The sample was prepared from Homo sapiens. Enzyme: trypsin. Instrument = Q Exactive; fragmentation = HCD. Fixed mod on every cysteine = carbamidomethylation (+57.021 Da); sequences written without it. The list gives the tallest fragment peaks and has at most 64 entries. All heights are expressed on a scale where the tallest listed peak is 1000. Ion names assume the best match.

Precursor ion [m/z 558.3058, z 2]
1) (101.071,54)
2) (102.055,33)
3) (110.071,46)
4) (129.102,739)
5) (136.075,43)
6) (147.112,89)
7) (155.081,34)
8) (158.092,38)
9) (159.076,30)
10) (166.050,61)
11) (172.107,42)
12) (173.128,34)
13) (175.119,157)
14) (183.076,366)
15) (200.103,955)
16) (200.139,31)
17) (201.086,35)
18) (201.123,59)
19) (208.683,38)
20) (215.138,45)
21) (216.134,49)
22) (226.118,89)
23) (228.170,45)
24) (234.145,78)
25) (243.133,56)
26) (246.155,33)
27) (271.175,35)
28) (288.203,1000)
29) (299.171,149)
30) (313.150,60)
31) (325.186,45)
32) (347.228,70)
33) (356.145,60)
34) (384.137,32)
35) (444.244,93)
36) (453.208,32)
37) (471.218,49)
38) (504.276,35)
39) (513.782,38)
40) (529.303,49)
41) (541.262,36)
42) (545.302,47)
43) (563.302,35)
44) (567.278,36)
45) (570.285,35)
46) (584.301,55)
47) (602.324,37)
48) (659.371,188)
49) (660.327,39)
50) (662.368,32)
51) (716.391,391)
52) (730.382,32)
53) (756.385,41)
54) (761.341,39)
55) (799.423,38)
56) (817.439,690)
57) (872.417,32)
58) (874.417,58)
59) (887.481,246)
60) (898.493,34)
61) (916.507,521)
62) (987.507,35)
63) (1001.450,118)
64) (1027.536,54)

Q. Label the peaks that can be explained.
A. y1 +K 147.11, y2 +S 234.15, y3 +I 347.23, y6 +PSQ 659.37, y7 +G 716.39, y8 +T 817.44, y9 +V 916.51, b2 +AQ 200.10, b3 +V 299.17, y1-H2O 129.10, y2-H2O 216.13, y8-H2O 799.42, y9-H2O 898.49, y10-NH3 1027.54, y10-H2O++ 513.78, b2-NH3 183.08, a2 172.11, a3 271.18, internal-GP 155.08, internal-TG 159.08, internal-VT-CO 173.13, internal-VT 201.12, internal-PSQ 313.15, immonium Q 101.07

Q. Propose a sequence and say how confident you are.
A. AQVTGPSQISK
Reliability: 99%
Other possibilities: -

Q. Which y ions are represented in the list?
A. y1, y2, y3, y6, y7, y8 and y9.

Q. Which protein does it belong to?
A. Microtubule-actin cross-linking factor 1, isoforms 1/2/3/4/5 (MACF1, Q9UPN3), residues 3126 to 3136.